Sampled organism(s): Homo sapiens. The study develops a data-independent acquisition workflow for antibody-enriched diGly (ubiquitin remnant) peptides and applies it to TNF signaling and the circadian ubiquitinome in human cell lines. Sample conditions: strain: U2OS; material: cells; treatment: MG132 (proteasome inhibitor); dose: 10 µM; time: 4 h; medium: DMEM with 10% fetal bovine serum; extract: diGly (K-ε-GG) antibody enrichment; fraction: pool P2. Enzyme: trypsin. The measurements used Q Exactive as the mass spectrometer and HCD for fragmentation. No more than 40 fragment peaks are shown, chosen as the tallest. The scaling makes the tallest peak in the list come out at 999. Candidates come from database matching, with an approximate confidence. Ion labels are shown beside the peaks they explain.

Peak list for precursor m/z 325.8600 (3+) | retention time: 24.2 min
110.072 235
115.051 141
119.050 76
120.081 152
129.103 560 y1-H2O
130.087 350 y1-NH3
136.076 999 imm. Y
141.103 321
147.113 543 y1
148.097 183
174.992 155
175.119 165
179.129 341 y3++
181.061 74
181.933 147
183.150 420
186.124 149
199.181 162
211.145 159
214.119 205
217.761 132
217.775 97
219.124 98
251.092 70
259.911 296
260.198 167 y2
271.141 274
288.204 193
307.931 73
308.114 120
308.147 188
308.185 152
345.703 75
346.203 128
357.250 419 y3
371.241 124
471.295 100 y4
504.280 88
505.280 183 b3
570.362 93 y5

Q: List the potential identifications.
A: YK[GG]VNPIK
Confidence: 99%

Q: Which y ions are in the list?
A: y1, y2, y3, y4 and y5.